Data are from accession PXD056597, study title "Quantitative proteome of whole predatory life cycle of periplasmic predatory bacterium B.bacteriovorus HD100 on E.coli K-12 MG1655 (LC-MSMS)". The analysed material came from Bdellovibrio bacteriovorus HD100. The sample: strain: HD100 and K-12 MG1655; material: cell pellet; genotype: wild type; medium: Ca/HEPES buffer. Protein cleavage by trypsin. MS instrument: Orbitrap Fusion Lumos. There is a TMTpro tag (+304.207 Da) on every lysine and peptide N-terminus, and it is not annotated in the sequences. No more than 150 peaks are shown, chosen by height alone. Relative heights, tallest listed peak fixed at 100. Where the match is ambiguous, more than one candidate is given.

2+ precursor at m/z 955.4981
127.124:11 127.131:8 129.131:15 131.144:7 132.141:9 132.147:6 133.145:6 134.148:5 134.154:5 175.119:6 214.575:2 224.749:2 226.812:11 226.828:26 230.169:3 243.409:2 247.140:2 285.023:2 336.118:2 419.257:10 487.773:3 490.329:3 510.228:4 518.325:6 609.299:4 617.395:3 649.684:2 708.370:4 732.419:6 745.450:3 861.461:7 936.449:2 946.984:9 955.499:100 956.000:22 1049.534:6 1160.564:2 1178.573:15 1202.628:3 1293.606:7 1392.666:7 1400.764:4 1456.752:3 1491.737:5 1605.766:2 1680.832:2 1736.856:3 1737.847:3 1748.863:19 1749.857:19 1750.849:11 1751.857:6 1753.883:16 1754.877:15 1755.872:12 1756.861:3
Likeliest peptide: NVVDELNNVVYGDR - 99%
Modifications: only the fixed ones
Formula: C76[13C]7H133N21[15N]2O28
Monoisotopic mass: 1908.9866 Da
Mass error: -2.6 ppm
Matched intensity: 65%
Bonds covered: 10 of 13
Order not shown by the fragments: Y11-D13
Interpreted peaks:
| m/z | ion |
|---|---|
| 127.124 | reporter |
| 127.131 | reporter |
| 129.131 | reporter |
| 131.144 | reporter |
| 132.141 | reporter |
| 132.147 | reporter |
| 133.145 | reporter |
| 134.148 | reporter |
| 134.154 | reporter |
| 175.119 | y1 |
| 336.118 | int(YGD) |
| 419.257 | b1 |
| 490.329 | a2 |
| 510.228 | y4 |
| 518.325 | b2 |
| 609.299 | y5 |
| 617.395 | b3 |
| 708.370 | y6 |
| 732.419 | b4 |
| 861.461 | b5 |
| 936.449 | y8 |
| 946.984 | precursor-17^2+ |
| 955.499 | precursor^2+ |
| 956.000 | precursor^2+ isotope |
| 1049.534 | y9 |
| 1160.564 | y10-18 |
| 1178.573 | y10 |
| 1202.628 | b8 |
| 1293.606 | y11 |
| 1392.666 | y12 |
| 1400.764 | b10 |
| 1491.737 | y13 |